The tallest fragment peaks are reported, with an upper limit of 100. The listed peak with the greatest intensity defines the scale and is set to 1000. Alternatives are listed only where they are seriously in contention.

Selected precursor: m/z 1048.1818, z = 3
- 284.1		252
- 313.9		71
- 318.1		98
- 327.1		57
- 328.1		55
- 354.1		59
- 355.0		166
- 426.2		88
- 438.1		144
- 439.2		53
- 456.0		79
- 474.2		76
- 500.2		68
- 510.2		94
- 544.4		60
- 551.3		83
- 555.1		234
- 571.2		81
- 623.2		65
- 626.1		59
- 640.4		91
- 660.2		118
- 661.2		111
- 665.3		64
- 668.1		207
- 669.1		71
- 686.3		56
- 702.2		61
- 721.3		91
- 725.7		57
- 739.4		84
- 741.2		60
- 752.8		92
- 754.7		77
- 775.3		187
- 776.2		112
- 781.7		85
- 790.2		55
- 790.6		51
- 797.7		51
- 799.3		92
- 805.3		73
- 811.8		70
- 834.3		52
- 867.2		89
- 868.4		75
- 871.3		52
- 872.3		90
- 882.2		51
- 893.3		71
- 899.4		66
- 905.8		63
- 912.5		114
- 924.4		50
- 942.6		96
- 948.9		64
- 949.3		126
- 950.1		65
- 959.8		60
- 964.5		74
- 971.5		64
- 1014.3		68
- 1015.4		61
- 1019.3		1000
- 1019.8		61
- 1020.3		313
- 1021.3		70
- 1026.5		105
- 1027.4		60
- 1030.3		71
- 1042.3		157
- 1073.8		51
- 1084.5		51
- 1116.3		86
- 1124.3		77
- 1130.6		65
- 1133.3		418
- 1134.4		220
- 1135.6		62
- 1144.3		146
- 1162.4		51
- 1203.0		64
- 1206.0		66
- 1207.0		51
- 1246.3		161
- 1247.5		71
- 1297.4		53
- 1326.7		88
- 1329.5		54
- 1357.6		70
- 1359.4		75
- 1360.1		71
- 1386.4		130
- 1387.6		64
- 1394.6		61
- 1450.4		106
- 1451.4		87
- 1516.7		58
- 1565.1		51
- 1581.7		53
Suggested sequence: APDAAELAQM(+15.99)KPGAVLIGM(+15.99)LNPFDADNNAR [99%]
Formula: C134H216N38O45S2 | Precursor error: +0.4 ppm | Intensity explained: 46% | Cleavages seen: 15 of 29 | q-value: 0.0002 | Source protein: NAD(P) transhydrogenase subunit alpha part 1 (pntAa3, Q0K718) | Measured neutral mass: 3141.524 Da | Order not shown by the fragments: A1-D3, K11-I17, G18-M19, P22-F23, A25-D26, N27-R30
Assigned peaks:
284.1 → b3
355.0 → b4
426.2 → b5
474.2 → y4
510.2 → y9^2+
555.1 → b6
571.2 → y5-18
660.2 → y6
668.1 → b7
669.1 → b7 M+1
721.3 → b8-18
739.4 → b8
775.3 → y7
776.2 → y7 M+1
867.2 → b9
949.3 → b19^2+
1014.3 → b10
1019.3 → y9
1042.3 → precursor-18^3+
1116.3 → y10-17
1133.3 → y10
1134.4 → y10 M+1
1246.3 → y11
1247.5 → y11 M+1
1394.6 → y26^2+
1450.4 → y13
1451.4 → y13 M+1

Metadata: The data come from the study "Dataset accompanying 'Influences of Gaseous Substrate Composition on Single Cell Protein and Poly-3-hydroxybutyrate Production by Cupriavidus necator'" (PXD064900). The material is from Cupriavidus necator H16. Proteolytic enzyme: trypsin. Source instrument: Orbitrap Fusion Lumos. Fragment tolerance: 0.5 m/z.